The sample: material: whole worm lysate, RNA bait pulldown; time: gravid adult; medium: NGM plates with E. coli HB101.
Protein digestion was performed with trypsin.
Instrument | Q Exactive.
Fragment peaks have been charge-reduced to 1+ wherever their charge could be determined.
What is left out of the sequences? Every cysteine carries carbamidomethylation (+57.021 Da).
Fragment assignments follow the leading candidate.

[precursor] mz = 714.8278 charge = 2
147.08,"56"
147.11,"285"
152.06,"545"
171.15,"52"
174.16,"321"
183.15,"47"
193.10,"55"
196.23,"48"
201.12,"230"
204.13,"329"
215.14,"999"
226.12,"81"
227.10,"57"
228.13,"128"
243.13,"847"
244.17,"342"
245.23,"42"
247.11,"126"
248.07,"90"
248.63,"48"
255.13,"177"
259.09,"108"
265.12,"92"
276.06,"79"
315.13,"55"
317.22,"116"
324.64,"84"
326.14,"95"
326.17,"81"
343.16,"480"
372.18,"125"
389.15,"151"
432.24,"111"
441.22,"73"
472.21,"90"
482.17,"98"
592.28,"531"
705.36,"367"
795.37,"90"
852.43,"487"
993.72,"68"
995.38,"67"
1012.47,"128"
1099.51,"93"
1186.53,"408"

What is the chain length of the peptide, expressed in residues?
Its length is 12 residues.

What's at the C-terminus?
K, that is, lysine.

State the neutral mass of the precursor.
1427.641 Da. Working: subtract the proton mass 1.00728 from the m/z, then multiply by 2.

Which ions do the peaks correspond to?
- 215.14: a2
- 243.13: b2
- 592.28: y5
- 852.43: y7
- 1186.53: y10
- 705.36: y6
- 204.13: y2
- 147.11: y1
- 389.15: internal ICD
- 1012.47: y8
- 317.22: y3
- 432.24: y4
- 482.17: internal SSCF
- 248.07: internal SC
- 276.06: internal CD

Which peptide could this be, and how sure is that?
LESSCFICDIGK (prob. 99%)

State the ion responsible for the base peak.
It is a2 at m/z 215.14: the first 2 residues (LE), charge 1+, minus CO.

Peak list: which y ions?
y1, y2, y3, y4, y5, y6, y7, y8 and y10.

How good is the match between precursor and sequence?
Error -1.0 ppm vs. calculated m/z 714.8285.